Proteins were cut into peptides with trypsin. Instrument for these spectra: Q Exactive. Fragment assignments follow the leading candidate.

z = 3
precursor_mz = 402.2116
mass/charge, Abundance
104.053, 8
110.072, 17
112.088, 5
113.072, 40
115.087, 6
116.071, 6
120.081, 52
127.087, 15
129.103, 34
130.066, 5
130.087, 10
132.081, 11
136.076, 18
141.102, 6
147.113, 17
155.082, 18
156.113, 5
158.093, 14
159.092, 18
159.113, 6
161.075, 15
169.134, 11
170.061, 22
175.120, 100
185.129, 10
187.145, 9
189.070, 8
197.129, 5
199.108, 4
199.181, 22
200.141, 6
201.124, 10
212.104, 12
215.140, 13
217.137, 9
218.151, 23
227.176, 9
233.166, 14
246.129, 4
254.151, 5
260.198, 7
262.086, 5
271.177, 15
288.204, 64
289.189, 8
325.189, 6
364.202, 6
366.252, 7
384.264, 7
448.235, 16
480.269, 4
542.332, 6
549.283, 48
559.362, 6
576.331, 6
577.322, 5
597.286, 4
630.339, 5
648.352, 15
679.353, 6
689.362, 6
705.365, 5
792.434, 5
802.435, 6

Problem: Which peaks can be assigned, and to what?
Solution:
m/z 175.120: y1
m/z 288.204: y2
m/z 448.235: y3
m/z 549.283: y4
m/z 648.352: y5
m/z 189.070: b2
m/z 158.093: y1-17
m/z 271.177: y2-17
m/z 630.339: y5-18
m/z 364.202: y6-18^2
m/z 161.075: a2
m/z 254.151: int GPV
m/z 104.053: Imm-M
m/z 112.088: Imm-R-17

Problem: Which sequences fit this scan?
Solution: GMLTGPVTC(cam)LR
Est. probability: 99%
Not ruled out: none

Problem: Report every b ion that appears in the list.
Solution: b2.

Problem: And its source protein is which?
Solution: 5-methyltetrahydropteroyltriglutamate--homocysteine S-methyltransferase (met-8, Q1K5P6), residues 560 to 570.

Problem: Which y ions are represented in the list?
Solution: y1, y2, y3, y4 and y5.

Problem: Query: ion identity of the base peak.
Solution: m/z: 175.120 | Ion: y1 | Description: the last residue (R), charge 1+